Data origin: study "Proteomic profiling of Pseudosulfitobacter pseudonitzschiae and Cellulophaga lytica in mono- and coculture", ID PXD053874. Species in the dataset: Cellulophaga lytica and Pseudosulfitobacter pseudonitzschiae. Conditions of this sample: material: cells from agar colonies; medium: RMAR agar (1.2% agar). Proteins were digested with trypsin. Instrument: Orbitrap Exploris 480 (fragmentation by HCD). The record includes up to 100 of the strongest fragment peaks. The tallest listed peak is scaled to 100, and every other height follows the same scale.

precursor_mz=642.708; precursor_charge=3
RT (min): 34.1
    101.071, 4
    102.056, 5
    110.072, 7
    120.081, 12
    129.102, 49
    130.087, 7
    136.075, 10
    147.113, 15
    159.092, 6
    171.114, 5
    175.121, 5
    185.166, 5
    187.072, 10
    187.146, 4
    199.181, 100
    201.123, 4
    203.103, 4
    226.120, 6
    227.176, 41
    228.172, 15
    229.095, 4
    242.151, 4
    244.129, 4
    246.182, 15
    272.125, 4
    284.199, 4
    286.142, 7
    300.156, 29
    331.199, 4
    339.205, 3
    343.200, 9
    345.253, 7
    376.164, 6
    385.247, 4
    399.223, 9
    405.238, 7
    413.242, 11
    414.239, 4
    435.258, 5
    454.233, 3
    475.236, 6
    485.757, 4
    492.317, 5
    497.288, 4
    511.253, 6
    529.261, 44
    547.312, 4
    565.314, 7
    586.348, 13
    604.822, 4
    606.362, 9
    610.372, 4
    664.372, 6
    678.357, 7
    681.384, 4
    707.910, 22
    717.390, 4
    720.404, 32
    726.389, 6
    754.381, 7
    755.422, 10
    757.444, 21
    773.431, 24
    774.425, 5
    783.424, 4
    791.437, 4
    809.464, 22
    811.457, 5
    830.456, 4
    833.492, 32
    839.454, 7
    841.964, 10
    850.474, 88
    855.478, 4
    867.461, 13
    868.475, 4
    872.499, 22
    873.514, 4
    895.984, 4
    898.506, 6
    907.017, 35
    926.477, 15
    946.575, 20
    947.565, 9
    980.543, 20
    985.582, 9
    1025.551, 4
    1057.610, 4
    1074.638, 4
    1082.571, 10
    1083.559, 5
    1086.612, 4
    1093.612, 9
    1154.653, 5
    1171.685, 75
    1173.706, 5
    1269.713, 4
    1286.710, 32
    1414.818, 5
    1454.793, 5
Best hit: ILGEVKDPQLLNNFVVK
P(correct): 99%
Lower-ranked matches: none
Monoisotopic mass: 1925.0986 Da | Intensity explained: 70% | Backbone bonds with an ion: 16 of 16 | Taxon: Cellulophaga lytica | Residues whose order the peaks leave open: none
Peaks accounted for: 199.181: a2, 850.474: y15(2+), 1171.685: y10, 129.102: y1-H2O, 227.176: b2, 907.017: y16(2+), 720.404: y6, 833.492: y7, 1286.710: y11, 300.156: int(LGE), 707.910: y12(2+), 757.444: y13(2+), 980.543: b9, 946.575: y8, 228.172: y2-H2O, 246.182: y2, 147.113: y1, 586.348: y10(2+), 120.081: Imm-F, 413.242: b4, 841.964: y15-NH3(2+), 187.072: int(GE), 755.422: b7, 1093.612: b10, 399.223: int(LGEV), 606.362: y5, 343.200: int(VKD), 130.087: y1-NH3, 286.142: int(GEV), 345.253: y3, 226.120: int(PQ), 376.164: int(NNF), 898.506: y16-NH3(2+), 1414.818: y12, 102.056: Imm-E, 1154.653: y10-NH3, 492.317: y4, 171.114: int(LG), 1074.638: y9, 547.312: b10(2+), 414.239: int(GEVK), 791.437: b14(2+), 242.151: int(QL), 244.129: int(KD), 101.071: Imm-Q, 284.199: b3, 385.247: a4, 229.095: int(NN), 1057.610: y9-NH3, 339.205: int(PQL), 454.233: int(DPQL)